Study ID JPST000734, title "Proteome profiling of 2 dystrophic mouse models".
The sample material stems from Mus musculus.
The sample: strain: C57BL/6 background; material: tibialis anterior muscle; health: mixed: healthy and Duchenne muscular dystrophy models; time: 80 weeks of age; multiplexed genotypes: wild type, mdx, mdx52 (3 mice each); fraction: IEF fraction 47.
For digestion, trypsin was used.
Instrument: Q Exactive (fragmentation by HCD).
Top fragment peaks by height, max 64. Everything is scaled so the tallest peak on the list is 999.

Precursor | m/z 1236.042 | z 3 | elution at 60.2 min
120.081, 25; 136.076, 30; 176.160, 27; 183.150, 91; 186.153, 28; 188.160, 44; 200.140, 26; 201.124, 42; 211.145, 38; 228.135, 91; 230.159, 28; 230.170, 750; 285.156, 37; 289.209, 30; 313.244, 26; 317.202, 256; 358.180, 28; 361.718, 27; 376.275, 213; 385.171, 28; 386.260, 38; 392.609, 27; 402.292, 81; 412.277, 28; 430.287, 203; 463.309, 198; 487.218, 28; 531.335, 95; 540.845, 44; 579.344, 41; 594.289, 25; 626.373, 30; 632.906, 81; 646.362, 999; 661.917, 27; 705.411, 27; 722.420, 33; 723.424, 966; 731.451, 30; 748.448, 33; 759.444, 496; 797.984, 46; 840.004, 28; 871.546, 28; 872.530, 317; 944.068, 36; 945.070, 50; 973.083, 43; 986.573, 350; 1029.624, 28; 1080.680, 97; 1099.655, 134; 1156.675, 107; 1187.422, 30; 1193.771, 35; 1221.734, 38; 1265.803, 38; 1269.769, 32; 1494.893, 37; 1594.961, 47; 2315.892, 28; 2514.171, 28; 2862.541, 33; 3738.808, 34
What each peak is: 376.275 = y1 +K[TMT6plex] | 463.309 = y2 +S | 626.373 = y3 +Y | 723.424 = y4 +P | 1080.680 = y5 +K[TMT6plex] | 540.845 = y5++ | 1193.771 = y6 +L | 632.906 = y7++ +A | 1494.893 = y9 +TE | 317.202 = b1 +[TMT6plex]-S | 430.287 = b2 +I | 531.335 = b3 +T | 646.362 = b4 +D | 759.444 = b5 +I | 872.530 = b6 +I | 986.573 = b7 +N | 1099.655 = b8 +I | 1156.675 = b9 +G | 1269.769 = b10 +I | 705.411 = y4-H2O | 412.277 = b2-H2O | 289.209 = a1 | 402.292 = a2 | 731.451 = a5 | 183.150 = internal PL-CO | 200.140 = internal IN-CO | 201.124 = internal VT | 211.145 = internal PL | 228.135 = internal IN | 285.156 = internal NIG | 358.180 = internal PLM[Oxidation] | 136.076 = imm. Y | 230.170 = tag ion
Match: [TMT6plex]-SITDIINIGIGGSDLGPLM[Oxidation]VTEALK[TMT6plex]PYSK[TMT6plex] [0.99]
Mods: a TMT 6/10/11-plex tag on the N-terminus, oxidation on M19, a TMT 6/10/11-plex tag on K25 and a TMT 6/10/11-plex tag on K29; Bonds covered: 18 of 28; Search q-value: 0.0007; Precursor neutral mass: 3705.104 Da; Stretches of unproven order: G11-V20, T21-E22